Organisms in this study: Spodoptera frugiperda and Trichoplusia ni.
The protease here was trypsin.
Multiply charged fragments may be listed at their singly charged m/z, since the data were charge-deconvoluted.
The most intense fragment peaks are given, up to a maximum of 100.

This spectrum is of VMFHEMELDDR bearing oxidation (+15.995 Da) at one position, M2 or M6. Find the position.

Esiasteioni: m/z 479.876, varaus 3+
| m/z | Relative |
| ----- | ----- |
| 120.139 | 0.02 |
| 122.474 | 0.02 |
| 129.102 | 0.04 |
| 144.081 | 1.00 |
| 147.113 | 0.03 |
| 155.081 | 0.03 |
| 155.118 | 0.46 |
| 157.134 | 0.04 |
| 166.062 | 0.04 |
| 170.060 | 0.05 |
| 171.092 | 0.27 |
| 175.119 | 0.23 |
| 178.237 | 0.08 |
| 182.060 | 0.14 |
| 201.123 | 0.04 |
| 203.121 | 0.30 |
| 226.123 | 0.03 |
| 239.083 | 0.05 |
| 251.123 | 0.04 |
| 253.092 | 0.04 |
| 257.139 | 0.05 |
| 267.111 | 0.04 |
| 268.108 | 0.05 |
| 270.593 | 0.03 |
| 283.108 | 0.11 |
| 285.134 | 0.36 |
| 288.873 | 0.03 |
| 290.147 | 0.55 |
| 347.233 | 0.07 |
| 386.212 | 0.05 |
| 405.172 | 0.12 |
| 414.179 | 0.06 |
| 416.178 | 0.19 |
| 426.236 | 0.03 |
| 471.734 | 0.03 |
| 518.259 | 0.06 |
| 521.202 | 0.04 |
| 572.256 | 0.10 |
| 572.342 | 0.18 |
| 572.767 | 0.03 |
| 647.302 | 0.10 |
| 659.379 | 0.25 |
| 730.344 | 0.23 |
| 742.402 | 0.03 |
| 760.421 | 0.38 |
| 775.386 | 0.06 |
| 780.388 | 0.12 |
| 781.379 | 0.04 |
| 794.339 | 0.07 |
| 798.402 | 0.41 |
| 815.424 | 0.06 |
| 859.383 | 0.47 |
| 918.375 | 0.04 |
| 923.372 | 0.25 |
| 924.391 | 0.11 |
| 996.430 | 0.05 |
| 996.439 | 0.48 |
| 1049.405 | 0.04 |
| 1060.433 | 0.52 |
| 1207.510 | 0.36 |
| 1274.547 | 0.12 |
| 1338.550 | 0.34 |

Localized to M6: VMFHEM[Oxidation]ELDDR. Fits M6, not M2: y7 at 923.372, y8 at 1060.433 and y9 at 1207.510.

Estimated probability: 99%
Peak assignments: y1 (175.119); a2 (203.121); y4-NH3++ (251.123); y2 (290.147); y3 (405.172); internal FHE (414.179); internal MFH (416.178); y4 (518.259); y5 (647.302); y6 (794.339); y7-CH4SO (859.383); y7 (923.372); y8-CH4SO (996.439); y8 (1060.433); y9 (1207.510); y10-CH4SO (1274.547); y10 (1338.550)